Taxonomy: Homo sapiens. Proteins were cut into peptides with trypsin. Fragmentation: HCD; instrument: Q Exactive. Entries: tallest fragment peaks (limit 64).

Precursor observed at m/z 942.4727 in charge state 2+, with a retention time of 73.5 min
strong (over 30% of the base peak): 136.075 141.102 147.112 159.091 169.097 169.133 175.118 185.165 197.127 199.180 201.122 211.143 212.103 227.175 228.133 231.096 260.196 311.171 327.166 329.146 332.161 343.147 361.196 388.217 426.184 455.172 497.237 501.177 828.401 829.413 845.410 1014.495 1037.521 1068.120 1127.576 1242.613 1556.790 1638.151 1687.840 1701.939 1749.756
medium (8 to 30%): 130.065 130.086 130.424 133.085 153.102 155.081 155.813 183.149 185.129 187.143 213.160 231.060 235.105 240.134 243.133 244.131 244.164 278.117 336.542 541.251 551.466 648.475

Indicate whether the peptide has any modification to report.
No.

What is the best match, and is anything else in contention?
VPMNTVDLGQPIEEWR
Match confidence: firm

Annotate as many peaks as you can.
175.118 y1, 1242.613 y10, 829.413 y6, 1014.495 y8, 197.127 b2, 1127.576 y9, 1037.521 b10-H2O, 169.133 a2, 361.196 y2, 159.091 immonium W

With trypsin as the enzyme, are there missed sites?
There are none.

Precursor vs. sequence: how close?
Taking 942.4696 as the calculated m/z, the error equals +3.2 ppm.

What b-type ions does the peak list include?
b2.

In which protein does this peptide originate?
Synaptotagmin-2 (SYT2, Q8N9I0), residues 243 to 258.